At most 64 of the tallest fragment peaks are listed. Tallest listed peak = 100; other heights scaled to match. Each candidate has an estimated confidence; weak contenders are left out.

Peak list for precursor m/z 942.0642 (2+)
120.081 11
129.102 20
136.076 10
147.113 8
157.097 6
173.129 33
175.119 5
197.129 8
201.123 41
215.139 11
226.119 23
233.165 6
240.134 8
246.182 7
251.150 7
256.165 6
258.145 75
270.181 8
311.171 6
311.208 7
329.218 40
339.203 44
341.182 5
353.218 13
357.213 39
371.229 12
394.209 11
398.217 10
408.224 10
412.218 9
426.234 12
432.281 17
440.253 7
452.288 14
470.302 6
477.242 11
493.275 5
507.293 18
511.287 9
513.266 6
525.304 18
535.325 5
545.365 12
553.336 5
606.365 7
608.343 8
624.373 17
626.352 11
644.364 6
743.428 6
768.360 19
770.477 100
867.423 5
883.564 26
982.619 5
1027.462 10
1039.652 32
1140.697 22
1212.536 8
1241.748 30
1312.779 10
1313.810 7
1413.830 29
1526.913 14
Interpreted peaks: 129.102 y1-H2O, 147.113 y1, 157.097 internal VG, 173.129 a2, 197.129 internal IT-H2O, 201.123 b2, 215.139 internal IT, 226.119 internal PQ, 240.134 b3-H2O, 246.182 y2, 256.165 internal VGV, 258.145 b3, 270.181 internal GVI, 329.218 a4, 339.203 b4-H2O, 357.213 b4, 371.229 internal GVIT, 426.234 internal PQLS, 432.281 y4, 452.288 b5-H2O, 470.302 b5, 525.304 internal PQLSV, 545.365 y5, 553.336 b6-H2O, 624.373 b7-H2O, 743.428 b8, 770.477 y7, 883.564 y8, 1039.652 y10, 1140.697 y11, 1241.748 y12, 1312.779 y13, 1413.830 y14, 1526.913 y15
Ranking:
1. TVGVITATTGVLPQLSVVK, near certain
Molecular formula: C85H151N21O26 | Precursor mass error: -0.0 ppm | Share of listed intensity explained: 75% | Residues the ladder does not order: T1-V2, G10-V11, P13-Q14, S16-V17

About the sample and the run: Species listed for the study: Spodoptera frugiperda and Trichoplusia ni. Sample conditions: strain: Sf21; material: cells; extract: tryptic peptides, high pH reversed-phase prefractionated; method: MaxQuant Andromeda peak list, HCD FTMS. Proteolysis: trypsin. Note that fragments of known charge are reported as if singly charged.